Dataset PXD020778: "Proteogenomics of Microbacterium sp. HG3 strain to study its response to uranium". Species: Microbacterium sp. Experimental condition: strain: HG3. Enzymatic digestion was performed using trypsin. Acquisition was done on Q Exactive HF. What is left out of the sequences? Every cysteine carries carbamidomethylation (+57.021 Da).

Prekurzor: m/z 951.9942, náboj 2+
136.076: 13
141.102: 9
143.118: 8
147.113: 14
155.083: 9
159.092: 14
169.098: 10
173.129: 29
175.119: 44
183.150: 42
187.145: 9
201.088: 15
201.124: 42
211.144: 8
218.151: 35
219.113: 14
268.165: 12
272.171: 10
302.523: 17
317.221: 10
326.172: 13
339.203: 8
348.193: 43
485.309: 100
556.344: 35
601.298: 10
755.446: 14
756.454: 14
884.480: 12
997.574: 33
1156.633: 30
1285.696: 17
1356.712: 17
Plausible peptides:
- SLFAEAESALEAQAPAVAK (secure)
Modified residues: none | Formula: C84H135N21O29 | Calculated monoisotopic mass: 1901.9735 Da | Error: +0.2 ppm | Bonds covered: 10 of 18 | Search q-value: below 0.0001 | Measured neutral mass: 1901.974 Da
Assignments: internal AP-CO 141.10, y1 147.11, internal AP 169.10, a2 173.13, internal AE 201.09, b2 201.12, y2 218.15, internal FA 219.11, internal PAV 268.17, y3 317.22, internal APAV 339.20, b3 348.19, y5 485.31, y6 556.34, b6-H2O 601.30, y8 755.45, y9 884.48, y10 997.57